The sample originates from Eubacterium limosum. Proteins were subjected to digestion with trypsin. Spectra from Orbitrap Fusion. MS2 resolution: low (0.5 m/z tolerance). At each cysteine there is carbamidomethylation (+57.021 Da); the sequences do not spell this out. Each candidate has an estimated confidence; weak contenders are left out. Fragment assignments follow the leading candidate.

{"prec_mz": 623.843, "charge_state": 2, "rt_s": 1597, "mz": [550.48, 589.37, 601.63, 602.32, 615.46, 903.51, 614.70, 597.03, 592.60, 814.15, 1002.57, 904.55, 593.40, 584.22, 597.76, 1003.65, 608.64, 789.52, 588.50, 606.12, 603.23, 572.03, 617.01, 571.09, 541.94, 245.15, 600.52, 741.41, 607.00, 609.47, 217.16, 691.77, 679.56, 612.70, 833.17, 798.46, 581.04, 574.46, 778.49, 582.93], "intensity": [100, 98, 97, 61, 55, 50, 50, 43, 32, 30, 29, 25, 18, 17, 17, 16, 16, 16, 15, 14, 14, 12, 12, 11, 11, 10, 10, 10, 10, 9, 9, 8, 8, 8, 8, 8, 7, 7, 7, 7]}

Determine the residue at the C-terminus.
That is lysine (K).

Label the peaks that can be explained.
574.46: y5
789.52: y7
903.51: y8
1002.57: y9
550.48: y10(2+)
245.15: b2
217.16: a2
614.70: precursor-H2O(2+)
904.55: y8 13C
1003.65: y9 13C

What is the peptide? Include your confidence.
#1 FPVNNTLNSLK - 99%

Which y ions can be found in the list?
y5, y7, y8, y9 and y10.